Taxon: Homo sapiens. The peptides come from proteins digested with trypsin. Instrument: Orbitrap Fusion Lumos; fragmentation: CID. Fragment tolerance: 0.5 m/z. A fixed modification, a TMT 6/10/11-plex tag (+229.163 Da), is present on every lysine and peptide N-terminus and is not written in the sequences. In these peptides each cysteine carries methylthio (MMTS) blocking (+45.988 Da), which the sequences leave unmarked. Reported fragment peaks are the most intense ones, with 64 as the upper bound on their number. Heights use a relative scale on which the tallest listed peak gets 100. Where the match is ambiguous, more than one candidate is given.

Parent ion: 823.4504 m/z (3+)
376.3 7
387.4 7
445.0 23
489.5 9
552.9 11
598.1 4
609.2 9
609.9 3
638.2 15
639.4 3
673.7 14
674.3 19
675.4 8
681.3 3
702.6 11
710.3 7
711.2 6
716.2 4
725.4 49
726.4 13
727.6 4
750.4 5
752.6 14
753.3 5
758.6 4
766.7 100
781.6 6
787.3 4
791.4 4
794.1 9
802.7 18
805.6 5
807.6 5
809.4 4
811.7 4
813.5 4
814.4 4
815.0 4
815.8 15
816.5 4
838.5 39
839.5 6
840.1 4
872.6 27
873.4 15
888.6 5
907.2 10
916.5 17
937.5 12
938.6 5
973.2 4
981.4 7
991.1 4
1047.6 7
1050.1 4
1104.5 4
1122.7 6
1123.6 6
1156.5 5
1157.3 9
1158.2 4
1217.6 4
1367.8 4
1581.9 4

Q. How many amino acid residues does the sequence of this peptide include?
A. 16 residues in total.

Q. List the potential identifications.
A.
1. AKDDSELEGQVISCLK	99%

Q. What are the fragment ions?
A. {"766.7": "b10^2", "725.4": "y4", "838.5": "y5", "872.6": "b12^2", "445.0": "b4^2", "916.5": "b13^2", "638.2": "y3", "815.8": "b11^2", "673.7": "b8^2 or y10-H2O^2", "726.4": "y4+i", "937.5": "y6", "702.6": "b9^2", "552.9": "b6^2 or y8-H2O^2", "907.2": "b13-H2O^2", "609.2": "b7^2", "489.5": "y2", "376.3": "y1", "387.4": "b3^2", "1122.7": "y8", "888.6": "b4", "938.6": "y6+i", "1104.5": "b6", "1217.6": "b7", "639.4": "y3+i"}

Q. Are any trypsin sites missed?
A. Missed cleavage count: 1; located after K2.

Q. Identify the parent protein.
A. Golgi apparatus protein 1 (GLG1, Q92896), residues 957 to 972.